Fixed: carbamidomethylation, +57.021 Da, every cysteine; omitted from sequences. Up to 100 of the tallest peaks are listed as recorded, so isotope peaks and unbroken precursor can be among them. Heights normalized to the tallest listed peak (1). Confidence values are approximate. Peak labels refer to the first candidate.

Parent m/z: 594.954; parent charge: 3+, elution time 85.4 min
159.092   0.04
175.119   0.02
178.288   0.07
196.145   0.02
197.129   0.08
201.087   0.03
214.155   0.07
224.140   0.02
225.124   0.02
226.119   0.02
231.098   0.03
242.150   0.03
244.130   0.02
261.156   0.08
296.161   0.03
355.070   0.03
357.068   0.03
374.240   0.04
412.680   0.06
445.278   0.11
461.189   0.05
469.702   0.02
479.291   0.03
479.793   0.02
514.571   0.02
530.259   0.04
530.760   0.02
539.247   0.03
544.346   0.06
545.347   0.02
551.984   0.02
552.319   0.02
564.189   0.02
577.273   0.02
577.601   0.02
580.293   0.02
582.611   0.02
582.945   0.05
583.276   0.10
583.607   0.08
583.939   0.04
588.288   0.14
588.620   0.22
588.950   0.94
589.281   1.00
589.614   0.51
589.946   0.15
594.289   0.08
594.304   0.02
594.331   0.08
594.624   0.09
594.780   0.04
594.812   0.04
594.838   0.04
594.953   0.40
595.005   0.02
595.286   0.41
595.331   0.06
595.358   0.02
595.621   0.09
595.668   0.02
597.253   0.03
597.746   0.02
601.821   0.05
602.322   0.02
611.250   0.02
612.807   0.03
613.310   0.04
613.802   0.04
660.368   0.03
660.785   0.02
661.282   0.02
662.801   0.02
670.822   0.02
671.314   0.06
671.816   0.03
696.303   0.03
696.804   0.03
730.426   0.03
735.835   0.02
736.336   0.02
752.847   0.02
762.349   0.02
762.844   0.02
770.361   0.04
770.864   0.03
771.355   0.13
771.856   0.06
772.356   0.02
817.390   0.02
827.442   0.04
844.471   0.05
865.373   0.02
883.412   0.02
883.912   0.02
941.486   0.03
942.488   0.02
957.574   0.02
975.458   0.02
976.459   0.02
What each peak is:
261.156: y_2
374.240: y_3
445.278: y_4
544.346: y_5
730.426: y_6
844.471: y_7
601.821: y_10++
671.314: y_11++
735.835: y_12++
771.355: y_13++
514.571: y_13+++
242.150: b_2
244.130: y_2-NH3
827.442: y_7-NH3
941.486: y_8-NH3
662.801: y_11-NH3++
762.349: y_13-H2O++
762.844: y_13-NH3++
224.140: b_2-H2O
225.124: b_2-NH3
296.161: b_3-NH3
564.189: b_5-NH3
214.155: a_2
588.950: parent-H2O+++
594.953: parent+++
201.087: internal-AE
159.092: W immonium
545.347: y_5 isotope
589.281: parent-H2O+++ isotope
589.614: parent-H2O+++ 2nd isotope
589.946: parent-H2O+++ 3rd isotope
595.286: parent+++ isotope
595.621: parent+++ 2nd isotope
602.322: y_10++ isotope
671.816: y_11++ isotope
736.336: y_12++ isotope
771.856: y_13++ isotope
772.356: y_13++ 2nd isotope
942.488: y_8-NH3 isotope
Peptide call: QLAEDPFNNWVALNK and an aluminium ion in place of three protons (+23.958 Da), position not fixed by the fragments
Conf.: probable, 90%
Organism: Escherichia coli
Neutral mass: 1781.840 Da

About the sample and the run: Sample species: Escherichia coli. Conditions of this sample: fraction: peptide SEC fraction 10. For digestion, trypsin was used. The instrument in this experiment was Orbitrap Fusion Lumos; ions were fragmented by HCD.